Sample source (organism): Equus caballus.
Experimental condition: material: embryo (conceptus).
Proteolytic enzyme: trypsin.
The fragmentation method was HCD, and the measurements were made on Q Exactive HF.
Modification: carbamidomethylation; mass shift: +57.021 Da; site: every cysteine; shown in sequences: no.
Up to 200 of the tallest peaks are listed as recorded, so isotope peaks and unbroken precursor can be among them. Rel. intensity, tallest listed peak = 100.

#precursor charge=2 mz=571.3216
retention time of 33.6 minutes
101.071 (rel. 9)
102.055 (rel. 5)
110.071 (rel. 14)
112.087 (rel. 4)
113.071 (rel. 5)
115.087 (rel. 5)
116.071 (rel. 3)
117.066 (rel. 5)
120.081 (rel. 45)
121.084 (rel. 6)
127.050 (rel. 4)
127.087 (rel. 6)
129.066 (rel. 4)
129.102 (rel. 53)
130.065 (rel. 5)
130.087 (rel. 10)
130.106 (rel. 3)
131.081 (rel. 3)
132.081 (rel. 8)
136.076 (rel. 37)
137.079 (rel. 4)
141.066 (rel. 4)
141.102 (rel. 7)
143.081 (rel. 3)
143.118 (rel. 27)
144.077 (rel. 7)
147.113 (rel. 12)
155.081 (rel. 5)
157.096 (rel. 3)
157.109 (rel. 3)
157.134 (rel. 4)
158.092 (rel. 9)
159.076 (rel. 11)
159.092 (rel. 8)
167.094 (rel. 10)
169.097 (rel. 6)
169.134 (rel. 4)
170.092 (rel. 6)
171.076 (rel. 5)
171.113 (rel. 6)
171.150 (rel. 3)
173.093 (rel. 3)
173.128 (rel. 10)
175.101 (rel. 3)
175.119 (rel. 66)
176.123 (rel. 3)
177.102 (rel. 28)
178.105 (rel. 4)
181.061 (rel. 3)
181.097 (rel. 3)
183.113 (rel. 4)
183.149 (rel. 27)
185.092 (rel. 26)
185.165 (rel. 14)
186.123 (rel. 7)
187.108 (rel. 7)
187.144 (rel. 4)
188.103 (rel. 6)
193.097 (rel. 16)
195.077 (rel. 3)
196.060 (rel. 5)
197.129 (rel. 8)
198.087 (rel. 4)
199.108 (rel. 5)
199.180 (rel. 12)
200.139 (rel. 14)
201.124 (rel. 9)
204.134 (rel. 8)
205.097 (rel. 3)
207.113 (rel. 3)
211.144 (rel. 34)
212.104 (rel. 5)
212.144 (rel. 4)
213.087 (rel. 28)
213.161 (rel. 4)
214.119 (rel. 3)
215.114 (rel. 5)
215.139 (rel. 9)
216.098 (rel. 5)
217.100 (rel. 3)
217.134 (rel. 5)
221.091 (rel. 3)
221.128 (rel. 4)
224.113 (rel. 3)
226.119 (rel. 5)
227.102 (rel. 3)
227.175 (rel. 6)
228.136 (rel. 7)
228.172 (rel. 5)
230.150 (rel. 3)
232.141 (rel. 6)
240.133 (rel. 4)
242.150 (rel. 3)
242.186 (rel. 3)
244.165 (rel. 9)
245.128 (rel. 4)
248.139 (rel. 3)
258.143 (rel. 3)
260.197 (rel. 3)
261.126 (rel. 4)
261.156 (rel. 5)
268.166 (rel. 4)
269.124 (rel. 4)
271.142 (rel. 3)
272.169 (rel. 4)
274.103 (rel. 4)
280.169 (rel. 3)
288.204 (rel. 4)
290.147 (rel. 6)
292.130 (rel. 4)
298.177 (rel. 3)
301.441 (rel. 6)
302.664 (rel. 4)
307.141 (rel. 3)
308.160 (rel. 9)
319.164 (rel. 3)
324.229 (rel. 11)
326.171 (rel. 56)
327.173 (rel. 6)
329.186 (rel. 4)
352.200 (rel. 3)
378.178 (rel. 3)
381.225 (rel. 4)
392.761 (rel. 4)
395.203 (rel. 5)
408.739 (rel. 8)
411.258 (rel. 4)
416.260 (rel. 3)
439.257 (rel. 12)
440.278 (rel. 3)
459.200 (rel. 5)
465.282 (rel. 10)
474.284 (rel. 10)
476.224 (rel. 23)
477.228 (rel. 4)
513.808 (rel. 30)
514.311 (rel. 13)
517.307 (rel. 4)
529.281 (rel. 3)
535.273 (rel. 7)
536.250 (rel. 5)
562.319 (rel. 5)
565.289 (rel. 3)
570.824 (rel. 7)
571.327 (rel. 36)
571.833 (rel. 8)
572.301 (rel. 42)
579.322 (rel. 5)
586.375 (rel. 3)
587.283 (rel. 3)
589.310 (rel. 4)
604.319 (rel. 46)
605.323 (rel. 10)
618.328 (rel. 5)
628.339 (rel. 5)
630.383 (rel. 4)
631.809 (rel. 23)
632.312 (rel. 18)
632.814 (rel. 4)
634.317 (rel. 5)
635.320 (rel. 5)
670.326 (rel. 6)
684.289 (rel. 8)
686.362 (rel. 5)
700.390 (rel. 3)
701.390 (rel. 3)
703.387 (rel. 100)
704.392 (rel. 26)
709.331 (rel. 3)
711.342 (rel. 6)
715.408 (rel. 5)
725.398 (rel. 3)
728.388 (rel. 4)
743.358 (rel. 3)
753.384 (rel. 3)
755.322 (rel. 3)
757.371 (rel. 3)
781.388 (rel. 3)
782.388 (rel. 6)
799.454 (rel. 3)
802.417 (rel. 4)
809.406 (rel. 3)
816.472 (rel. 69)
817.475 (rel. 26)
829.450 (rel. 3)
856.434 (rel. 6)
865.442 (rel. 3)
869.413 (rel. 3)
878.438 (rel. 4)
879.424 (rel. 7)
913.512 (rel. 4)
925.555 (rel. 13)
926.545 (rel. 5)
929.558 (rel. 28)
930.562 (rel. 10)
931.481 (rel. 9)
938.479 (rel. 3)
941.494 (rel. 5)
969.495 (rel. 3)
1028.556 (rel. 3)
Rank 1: DPLIVKWDR (confidence 99%)
Mods: none; Elemental formula: C53H84N14O14; Calculated monoisotopic mass: 1140.6291 Da; Error: -0.4 ppm; Matched intensity: 43%; Bonds covered: 8 of 8; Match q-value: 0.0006; Protein match: Beta-2-microglobulin (B2M, P30441); Residues: 108-116; Protein's organism: Equus caballus
Assignments:
ion	m/z
y5	703.387
y6	816.472
y1	175.119
b3	326.171
y4	604.319
int. PL	211.144
y8 2+	513.808
y7	929.558
b2	213.087
int. PL-CO	183.149
y6 M+1	817.475
a2	185.092
y5 M+1	704.392
y3	476.224
int. IV-CO	185.165
y8 2+ M+1	514.311
b4	439.257
int. LI-CO	199.180
int. PLI	324.229
y7 M+1	930.562
y4 M+1	605.323
y7 2+	465.282
b3-H2O	308.160
y1-NH3	158.092
Imm-W	159.092
y6 2+	408.739
b3 M+1	327.173
int. LI	227.175
y2	290.147
y5-NH3	686.362
precursor-H2O 2+	562.319
y3-NH3	459.200
int. VK	228.172
int. IV	213.161
Imm-R-NH3	112.087
y3 M+1	477.228
a4	411.258
y4 2+	302.664
y1-H2O	157.109
y1 M+1	176.123
b2-H2O	195.077
a3	298.177
y5 2+	352.200